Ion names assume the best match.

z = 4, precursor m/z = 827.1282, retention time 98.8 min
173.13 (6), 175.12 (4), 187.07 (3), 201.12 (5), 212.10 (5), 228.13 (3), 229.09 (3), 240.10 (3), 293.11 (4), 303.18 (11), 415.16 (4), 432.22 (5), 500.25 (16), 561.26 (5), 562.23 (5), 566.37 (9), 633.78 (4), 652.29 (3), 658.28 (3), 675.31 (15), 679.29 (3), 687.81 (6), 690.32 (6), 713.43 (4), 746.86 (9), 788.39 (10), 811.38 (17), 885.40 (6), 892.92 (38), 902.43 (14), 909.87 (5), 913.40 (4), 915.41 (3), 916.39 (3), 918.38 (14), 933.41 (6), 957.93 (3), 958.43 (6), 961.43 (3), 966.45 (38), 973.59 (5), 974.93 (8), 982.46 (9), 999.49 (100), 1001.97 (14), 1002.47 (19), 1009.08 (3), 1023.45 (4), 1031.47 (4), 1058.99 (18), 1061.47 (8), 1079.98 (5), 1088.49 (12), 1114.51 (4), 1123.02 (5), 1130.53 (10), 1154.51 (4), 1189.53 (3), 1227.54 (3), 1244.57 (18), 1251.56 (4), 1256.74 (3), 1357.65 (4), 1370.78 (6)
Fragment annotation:
175.12 y1 +R
303.18 y2 +Q
432.22 y3 +E
561.26 y4 +E
675.31 y5 +N
788.39 y6 +L
902.43 y7 +N
999.49 y8 +P
500.25 y8++
1130.53 y9 +M
1244.57 y10 +N
1357.65 y11 +L
811.38 y13++ +E(na)I
892.92 y14++ +Y
966.45 y15++ +F
1001.97 y16++ +A
1058.99 y17++ +N
1123.02 y18++ +Q
1251.56 y20++ +EQ
1002.47 y24+++
187.07 b2 +AD
415.16 b4 +NN
562.23 b5 +F
933.41 b8 +NKE
1061.47 b9 +Q
1189.53 b10 +Q
652.29 b11++ +N
687.81 b12++ +A
918.38 b15++ +FYE(na)
974.93 b16++ +I
1031.47 b17++ +L
1088.49 b18++ +N
658.28 y5-NH3
885.40 y7-NH3
982.46 y8-NH3
1227.54 y10-NH3
957.93 y15-NH3++
1114.51 y18-NH3++
679.29 b12-NH3++
909.87 b15-NH3++
1079.98 b18-NH3++
212.10 internal PN
228.13 internal LN
229.09 internal NN
958.43 y15-NH3++ M+1
Peptide call: ADNNFNKEQQNAFYEILNMPNLNEEQR + a sodium ion in place of a proton (+21.982 Da) (site open) 0.90
Source protein: Immunoglobulin G-binding protein A (spa, P38507)
Species: Staphylococcus aureus

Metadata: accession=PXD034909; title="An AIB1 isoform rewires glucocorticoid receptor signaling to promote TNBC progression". The material is from Homo sapiens. The digest was prepared with trypsin. Fragmentation: HCD; instrument: Orbitrap Fusion Lumos.